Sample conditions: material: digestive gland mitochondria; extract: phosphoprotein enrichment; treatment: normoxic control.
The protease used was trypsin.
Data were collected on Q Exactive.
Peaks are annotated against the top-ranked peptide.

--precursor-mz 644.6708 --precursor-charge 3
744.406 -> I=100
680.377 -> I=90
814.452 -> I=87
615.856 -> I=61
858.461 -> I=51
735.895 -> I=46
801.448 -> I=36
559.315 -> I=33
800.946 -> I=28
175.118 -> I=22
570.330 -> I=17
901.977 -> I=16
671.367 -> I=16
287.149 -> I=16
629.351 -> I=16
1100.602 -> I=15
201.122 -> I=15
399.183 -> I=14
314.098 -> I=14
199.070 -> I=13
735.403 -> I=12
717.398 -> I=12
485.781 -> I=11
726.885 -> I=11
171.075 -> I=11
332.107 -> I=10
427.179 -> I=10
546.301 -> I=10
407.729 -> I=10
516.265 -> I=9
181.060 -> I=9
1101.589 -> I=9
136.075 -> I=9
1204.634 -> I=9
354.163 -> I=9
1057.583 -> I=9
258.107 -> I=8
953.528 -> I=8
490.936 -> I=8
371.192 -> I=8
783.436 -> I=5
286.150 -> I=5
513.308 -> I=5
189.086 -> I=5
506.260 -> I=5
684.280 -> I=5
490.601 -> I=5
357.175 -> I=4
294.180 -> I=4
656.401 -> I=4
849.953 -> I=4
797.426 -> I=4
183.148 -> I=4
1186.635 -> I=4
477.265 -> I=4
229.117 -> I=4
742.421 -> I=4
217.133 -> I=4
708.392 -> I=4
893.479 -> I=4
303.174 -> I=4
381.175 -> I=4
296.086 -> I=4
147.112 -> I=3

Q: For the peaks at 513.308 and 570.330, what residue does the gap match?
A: It works out to 57.022, which fits glycine (G) (residue mass 57.021).

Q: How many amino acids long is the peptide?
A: 16 residues long.

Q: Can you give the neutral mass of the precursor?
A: It comes to 1930.991 Da, via (m/z − 1.00728) × 3.

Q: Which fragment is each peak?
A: 175.118 y1, 189.086 a2, 199.070 b2-H2O, 201.122 DL-CO internal, 229.117 DL internal, 258.107 QE internal, 286.150 y2-NH3, 303.174 y2, 314.098 b3-H2O, 332.107 b3, 357.175 DLQ internal, 371.192 LQE internal, 407.729 y7^2+, 427.179 b4-H2O, 477.265 y8-NH3^2+, 485.781 y8^2+, 513.308 y4, 546.301 ELFR internal, 559.315 y9^2+, 570.330 y5, 615.856 y10^2+, 671.367 y11-H2O^2+, 680.377 y11^2+, 684.280 b6-H2O, 717.398 y6, 735.403 y12-H2O^2+, 735.895 y12-NH3^2+, 744.406 y12^2+, 797.426 y7-NH3, 800.946 y13^2+, 801.448 y13^2+ isotope, 814.452 y7, 849.953 y14-NH3^2+, 858.461 y14^2+, 901.977 y15^2+, 953.528 y8-NH3, 1100.602 y9-NH3

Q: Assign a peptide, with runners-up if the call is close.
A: ESDLQELFRPFGPIQR (confident, 99%)

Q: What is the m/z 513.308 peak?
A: m/z 513.308 represents y4, namely the last 4 residues (PIQR), charge 1+.

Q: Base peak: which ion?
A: Identity of m/z 744.406: y12^2+ - the last 12 residues (QELFRPFGPIQR), charge 2+.